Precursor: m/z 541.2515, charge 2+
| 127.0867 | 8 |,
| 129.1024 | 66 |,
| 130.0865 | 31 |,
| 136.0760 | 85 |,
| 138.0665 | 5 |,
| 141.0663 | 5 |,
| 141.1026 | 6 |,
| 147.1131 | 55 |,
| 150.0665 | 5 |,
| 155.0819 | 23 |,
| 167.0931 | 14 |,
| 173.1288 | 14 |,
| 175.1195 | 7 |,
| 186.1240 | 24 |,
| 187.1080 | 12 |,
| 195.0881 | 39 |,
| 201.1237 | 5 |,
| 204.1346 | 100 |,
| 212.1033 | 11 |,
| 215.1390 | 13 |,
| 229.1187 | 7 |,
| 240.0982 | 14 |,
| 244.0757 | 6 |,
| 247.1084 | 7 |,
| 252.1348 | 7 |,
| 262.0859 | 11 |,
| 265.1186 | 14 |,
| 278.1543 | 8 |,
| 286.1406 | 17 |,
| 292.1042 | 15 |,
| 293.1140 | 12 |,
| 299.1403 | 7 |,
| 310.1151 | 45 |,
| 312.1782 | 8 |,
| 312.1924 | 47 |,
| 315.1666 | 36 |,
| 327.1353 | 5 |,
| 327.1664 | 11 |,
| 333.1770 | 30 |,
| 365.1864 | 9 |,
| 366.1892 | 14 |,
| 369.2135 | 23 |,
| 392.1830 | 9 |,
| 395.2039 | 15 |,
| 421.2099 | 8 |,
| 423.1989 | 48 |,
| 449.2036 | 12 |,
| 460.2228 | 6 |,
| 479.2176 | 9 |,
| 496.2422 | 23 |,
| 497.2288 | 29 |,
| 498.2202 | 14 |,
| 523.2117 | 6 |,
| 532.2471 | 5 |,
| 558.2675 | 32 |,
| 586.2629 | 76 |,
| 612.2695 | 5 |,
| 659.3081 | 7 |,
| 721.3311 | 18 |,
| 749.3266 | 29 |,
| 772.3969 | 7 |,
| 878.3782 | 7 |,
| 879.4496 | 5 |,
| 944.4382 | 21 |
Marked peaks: 147.1131 -> y1 | 204.1346 -> y2 | 333.1770 -> y3 | 496.2422 -> y4 | 659.3081 -> y5 | 944.4382 -> y8 | 195.0881 -> b2 | 310.1151 -> b3 | 423.1989 -> b4 | 212.1033 -> b4++ | 586.2629 -> b5 | 749.3266 -> b6 | 878.3782 -> b7 | 129.1024 -> y1-H2O | 130.0865 -> y1-NH3 | 186.1240 -> y2-H2O | 187.1080 -> y2-NH3 | 315.1666 -> y3-H2O | 479.2176 -> y4-NH3 | 292.1042 -> b3-H2O | 167.0931 -> a2 | 395.2039 -> a4 | 558.2675 -> a5 | 721.3311 -> a6 | 532.2471 -> parent-H2O++ | 201.1237 -> int. DL-CO | 229.1187 -> int. DL | 265.1186 -> int. YE-CO | 286.1406 -> int. GDL | 293.1140 -> int. YE | 299.1403 -> int. YY-CO | 327.1353 -> int. YY | 392.1830 -> int. DLY | 449.2036 -> int. GDLY | 136.0760 -> imm Y
Possible sequences:
#1 HGDLYYEGK	confident, 99%
Mods: none | Molecular formula: C49H68N12O16 | Calculated mass: 1080.4876 Da | Explained intensity: 74% | Protein's organism: Homo sapiens | Measured neutral mass: 1080.488 Da | Residues whose order the peaks leave open: none

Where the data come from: Organism: Homo sapiens. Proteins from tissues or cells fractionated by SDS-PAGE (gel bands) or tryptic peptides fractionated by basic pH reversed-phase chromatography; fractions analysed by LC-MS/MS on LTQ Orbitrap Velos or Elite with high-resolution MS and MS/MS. Conditions of this sample: clinical group: histologically normal; time: adult; material: monocytes; extract: basic reversed-phase peptide fractionation; method: basic reversed-phase fractionation, LTQ Orbitrap Elite; fraction: 11. The fragments were produced by HCD.